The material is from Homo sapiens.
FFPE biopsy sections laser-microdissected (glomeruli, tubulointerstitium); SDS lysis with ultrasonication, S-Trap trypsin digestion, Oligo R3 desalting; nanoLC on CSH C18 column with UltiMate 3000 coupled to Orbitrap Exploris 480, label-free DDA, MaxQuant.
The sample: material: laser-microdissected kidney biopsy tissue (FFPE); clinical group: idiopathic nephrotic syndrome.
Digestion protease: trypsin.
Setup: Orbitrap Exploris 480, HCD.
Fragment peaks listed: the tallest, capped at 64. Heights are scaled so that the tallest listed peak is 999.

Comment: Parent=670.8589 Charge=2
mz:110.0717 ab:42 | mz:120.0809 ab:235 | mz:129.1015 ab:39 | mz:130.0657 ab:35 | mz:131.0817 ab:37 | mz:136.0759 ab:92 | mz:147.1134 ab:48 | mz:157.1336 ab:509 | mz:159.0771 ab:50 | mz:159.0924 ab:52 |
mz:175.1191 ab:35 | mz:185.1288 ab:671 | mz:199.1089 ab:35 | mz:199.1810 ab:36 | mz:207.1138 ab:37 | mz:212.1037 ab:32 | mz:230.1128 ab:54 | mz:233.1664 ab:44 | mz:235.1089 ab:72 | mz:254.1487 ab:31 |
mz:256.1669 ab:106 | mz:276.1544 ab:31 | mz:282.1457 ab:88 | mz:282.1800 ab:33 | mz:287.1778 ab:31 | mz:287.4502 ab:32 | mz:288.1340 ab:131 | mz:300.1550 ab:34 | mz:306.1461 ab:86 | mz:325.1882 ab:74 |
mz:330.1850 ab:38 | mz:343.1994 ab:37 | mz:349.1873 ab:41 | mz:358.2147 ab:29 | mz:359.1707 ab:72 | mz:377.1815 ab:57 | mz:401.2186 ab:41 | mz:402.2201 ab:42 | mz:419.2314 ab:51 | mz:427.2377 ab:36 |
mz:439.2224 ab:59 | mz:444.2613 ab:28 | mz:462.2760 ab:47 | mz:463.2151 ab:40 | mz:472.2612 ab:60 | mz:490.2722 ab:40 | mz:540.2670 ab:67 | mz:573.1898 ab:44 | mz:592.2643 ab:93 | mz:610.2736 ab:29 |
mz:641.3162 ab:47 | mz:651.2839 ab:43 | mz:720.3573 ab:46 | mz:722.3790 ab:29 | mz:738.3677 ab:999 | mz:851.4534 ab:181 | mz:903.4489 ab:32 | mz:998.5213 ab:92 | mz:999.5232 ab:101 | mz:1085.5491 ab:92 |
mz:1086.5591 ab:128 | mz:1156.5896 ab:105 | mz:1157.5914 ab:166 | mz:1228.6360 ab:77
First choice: LAASFIPTTYEK (confidence 99%)
Share of listed intensity explained: 78% | Protein: Sphingomyelin phosphodiesterase 3 (SMPD3, Q9NY59) | Protein positions: 34-45 | Organism: Homo sapiens | Measured neutral mass: 1339.703 Da
Interpreted peaks: y1 = 147.1134, y2 = 276.1544, y3 = 439.2224, y4 = 540.2670, y5 = 641.3162, y6 = 738.3677, y7 = 851.4534, y8 = 998.5213, y9 = 1085.5491, y10 = 1156.5896, b2 = 185.1288, b3 = 256.1669, b4 = 343.1994, b5 = 490.2722, y1-H2O = 129.1015, y6-H2O = 720.3573, b4-H2O = 325.1882, b5-H2O = 472.2612, a2 = 157.1336, AS-CO internal = 131.0817, AS internal = 159.0771, PT internal = 199.1089, SF-CO internal = 207.1138, AAS-H2O internal = 212.1037, AAS internal = 230.1128, SF internal = 235.1089, PTT-H2O internal = 282.1457, ASF-H2O internal = 288.1340, PTT internal = 300.1550, ASF internal = 306.1461, FIP internal = 358.2147, AASF internal = 377.1815, ASFI internal = 419.2314, PTTYE internal = 592.2643, imm(F) = 120.0809, imm(Y) = 136.0759, y8 isotope = 999.5232